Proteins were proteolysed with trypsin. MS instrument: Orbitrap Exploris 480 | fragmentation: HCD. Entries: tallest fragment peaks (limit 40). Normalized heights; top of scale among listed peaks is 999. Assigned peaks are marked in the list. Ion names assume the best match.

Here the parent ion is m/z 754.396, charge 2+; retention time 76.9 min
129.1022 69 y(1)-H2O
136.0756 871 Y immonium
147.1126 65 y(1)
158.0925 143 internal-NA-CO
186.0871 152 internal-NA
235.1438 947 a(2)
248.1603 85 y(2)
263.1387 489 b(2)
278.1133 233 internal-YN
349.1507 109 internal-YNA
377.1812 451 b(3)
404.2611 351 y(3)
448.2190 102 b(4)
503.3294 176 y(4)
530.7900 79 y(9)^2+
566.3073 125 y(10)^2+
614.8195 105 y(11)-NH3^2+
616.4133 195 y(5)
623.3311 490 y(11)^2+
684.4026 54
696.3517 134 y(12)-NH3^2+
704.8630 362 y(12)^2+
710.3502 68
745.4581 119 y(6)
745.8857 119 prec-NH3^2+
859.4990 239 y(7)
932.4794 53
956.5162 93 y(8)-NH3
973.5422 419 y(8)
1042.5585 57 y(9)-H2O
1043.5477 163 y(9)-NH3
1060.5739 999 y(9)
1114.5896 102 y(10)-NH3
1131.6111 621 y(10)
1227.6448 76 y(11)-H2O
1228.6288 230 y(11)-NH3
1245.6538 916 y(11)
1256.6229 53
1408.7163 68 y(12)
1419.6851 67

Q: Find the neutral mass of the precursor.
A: Neutral mass = 2 × (m/z − 1.00728) = 1506.777 Da.

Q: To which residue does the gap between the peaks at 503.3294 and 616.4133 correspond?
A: They sit 113.0839 apart, and that matches leucine or isoleucine (L/I) (residue mass 113.0841).

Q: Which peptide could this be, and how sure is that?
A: VYNASNNELVRTK, 99%

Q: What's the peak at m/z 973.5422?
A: Peak m/z 973.5422 -> y(8): the last 8 residues (NNELVRTK), charge 1+.

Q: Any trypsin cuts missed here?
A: Number missed: 1, directly after R11.

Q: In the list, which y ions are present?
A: y1, y2, y3, y4, y5, y6, y7, y8, y9, y10, y11 and y12.